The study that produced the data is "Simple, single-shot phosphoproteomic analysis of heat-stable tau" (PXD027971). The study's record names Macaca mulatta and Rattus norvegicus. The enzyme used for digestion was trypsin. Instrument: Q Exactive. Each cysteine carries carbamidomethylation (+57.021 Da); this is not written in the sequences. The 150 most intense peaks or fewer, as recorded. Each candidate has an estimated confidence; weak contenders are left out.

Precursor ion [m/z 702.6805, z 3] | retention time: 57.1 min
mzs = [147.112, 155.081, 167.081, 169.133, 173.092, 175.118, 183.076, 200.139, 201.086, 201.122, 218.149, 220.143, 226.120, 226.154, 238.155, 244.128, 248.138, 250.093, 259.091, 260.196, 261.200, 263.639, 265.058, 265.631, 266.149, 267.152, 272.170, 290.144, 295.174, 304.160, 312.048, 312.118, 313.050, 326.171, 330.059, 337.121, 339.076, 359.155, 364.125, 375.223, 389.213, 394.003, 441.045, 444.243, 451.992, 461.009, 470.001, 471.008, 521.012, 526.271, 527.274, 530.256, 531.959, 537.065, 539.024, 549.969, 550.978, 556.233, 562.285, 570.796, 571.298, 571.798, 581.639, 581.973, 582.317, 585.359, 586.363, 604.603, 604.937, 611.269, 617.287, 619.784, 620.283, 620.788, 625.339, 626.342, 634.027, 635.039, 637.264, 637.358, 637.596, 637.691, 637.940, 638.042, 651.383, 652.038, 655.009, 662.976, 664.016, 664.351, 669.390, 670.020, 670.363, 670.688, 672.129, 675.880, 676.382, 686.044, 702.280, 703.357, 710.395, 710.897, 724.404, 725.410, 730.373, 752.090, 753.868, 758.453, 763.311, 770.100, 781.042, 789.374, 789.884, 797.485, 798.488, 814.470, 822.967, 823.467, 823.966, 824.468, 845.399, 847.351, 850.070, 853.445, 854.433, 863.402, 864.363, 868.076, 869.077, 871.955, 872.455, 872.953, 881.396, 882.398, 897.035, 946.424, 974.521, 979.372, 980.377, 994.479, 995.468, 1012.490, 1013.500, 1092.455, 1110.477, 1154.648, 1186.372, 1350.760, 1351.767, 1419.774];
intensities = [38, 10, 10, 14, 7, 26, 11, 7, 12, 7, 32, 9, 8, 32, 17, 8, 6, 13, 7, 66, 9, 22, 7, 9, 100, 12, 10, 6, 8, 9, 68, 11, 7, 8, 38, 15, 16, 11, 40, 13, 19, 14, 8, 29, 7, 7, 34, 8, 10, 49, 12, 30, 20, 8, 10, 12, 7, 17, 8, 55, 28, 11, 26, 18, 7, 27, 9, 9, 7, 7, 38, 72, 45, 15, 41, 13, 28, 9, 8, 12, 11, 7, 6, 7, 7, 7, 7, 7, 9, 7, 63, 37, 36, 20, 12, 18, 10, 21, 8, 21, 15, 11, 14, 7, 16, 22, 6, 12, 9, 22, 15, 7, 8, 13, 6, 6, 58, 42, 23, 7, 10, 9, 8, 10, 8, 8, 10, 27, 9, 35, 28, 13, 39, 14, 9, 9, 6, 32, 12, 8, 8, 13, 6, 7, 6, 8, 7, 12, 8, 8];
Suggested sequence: S(+79.97)PVPKS(+79.97)PVEEVKPKPEAK (0.99)
Modified residues: phosphorylation on S1 and phosphorylation on S6 | Formula: C88H150N22O33P2 | Error: -0.7 ppm | Matched intensity: 29% | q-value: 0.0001 | Taxon: Rattus norvegicus | Precursor neutral mass: 2105.020 Da
Fragment assignments:
266.149 → b3-98
669.390 → y6
822.967 → y15-98^2
823.467 → y15-98^2 iso1
364.125 → b3
147.112 → y1
670.020 → precursor-98^3
871.955 → y15^2
218.149 → y2
444.243 → y4
872.455 → y15^2 iso1
581.639 → y15^3
823.966 → y15-98^2 iso2
581.973 → y15^3 iso1
675.880 → y12^2
710.395 → y13-98^2
797.485 → y7
872.953 → y15^2 iso2
267.152 → b3-98 iso1
1350.760 → y12
710.897 → y13-98^2 iso1
676.382 → y12^2 iso1
167.081 → b2-98
1419.774 → y13-98
326.171 → internal-PVE
1351.767 → y12 iso1
824.468 → y15-98^2 iso3
265.058 → b2
200.139 → y2-18
651.383 → y6-18
201.122 → y2-17
798.488 → y7 iso1